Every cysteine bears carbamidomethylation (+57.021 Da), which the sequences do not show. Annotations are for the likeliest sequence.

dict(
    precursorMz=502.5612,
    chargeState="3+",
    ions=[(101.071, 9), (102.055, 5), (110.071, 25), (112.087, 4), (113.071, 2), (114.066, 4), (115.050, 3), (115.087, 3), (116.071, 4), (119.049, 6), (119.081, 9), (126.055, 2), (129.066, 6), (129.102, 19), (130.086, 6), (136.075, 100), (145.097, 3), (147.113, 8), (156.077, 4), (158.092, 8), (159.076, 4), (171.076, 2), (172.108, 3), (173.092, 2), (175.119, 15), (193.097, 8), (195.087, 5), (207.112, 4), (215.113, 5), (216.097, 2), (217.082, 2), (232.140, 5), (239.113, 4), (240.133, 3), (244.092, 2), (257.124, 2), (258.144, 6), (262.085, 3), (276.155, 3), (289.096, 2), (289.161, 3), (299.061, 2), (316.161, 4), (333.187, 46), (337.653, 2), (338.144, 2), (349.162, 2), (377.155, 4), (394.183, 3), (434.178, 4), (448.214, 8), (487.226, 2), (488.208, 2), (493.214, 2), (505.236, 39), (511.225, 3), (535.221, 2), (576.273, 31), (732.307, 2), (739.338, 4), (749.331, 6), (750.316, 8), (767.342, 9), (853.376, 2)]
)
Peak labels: {"175.12": "y1", "232.14": "y2", "333.19": "y3", "448.21": "y4", "505.24": "y5", "576.27": "y6", "739.34": "y7", "853.38": "y9", "257.12": "b2", "394.18": "b3", "767.34": "b8", "158.09": "y1-17", "215.11": "y2-17", "316.16": "y3-17", "216.10": "y4-17^2+", "487.23": "y5-18", "488.21": "y5-17", "239.11": "b2-18", "377.16": "b3-17", "434.18": "b4-17", "535.22": "b5-17", "749.33": "b8-18", "750.32": "b8-17", "101.07": "a1", "115.05": "internal-GG", "129.07": "internal-AG", "159.08": "internal-GT", "195.09": "internal-HG", "217.08": "internal-DT", "244.09": "internal-AGD", "110.07": "Imm-H", "112.09": "Imm-R-17", "136.08": "Imm-Y"}
Candidate: QQHGTTGGYAGDTGR
Chance of being right: 99%
Formula: C60H92N22O24
Monoisotopic mass: 1504.6655 Da
Precursor mass error: -2.5 ppm
Share of listed intensity explained: 74%
Bond coverage: 10 of 14
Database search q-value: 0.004
Neutral mass: 1504.662 Da
Residues the ladder does not order: G4-T6

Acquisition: Enzymatic digestion was performed using trypsin.